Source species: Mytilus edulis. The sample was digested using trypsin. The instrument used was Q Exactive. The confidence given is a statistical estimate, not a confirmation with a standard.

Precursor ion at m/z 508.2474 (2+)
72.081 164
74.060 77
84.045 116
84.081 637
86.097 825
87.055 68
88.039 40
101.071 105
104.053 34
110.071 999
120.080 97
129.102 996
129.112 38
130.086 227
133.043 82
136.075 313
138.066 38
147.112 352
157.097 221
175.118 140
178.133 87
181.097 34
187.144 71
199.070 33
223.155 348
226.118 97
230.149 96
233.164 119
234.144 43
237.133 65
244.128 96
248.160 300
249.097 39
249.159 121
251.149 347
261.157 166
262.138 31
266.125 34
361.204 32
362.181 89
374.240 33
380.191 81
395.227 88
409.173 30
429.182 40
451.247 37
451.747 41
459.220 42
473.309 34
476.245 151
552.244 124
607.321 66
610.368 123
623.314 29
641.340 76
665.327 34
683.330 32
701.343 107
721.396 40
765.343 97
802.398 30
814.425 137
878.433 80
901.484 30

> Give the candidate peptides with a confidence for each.
#1 HLEINM(ox)DK (99%)

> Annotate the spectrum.
110.071 (imm H) | 129.102 (y(1)-H2O) | 86.097 (imm L/I) | 84.081 (imm K-NH3) | 147.112 (y(1)) | 223.155 (a(2)) | 251.149 (b(2)) | 130.086 (y(1)-NH3) | 476.245 (precursor-CH4SO++) | 814.425 (y(7)-CH4SO) | 84.045 (imm E-H2O) | 701.343 (y(6)-CH4SO) | 765.343 (y(6)) | 244.128 (y(2)-H2O) | 362.181 (b(3)-H2O) | 380.191 (b(3)) | 878.433 (y(7)) | 87.055 (imm N) | 607.321 (b(5)) | 459.220 (y(4)-CH4SO) | 88.039 (imm D) | 104.053 (imm M) | 262.138 (y(2)) | 409.173 (y(3))

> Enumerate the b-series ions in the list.
b2, b3 and b5.

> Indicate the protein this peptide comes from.
ACAD10 (MEDL_20494, A0A8S3RDD0), residues 194 to 201; the same sequence is also encoded elsewhere (other genes: 1).

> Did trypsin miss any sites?
None present.

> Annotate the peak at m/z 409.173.
At m/z 409.173: y(3), corresponding to the last 3 residues (MDK), charge 1+.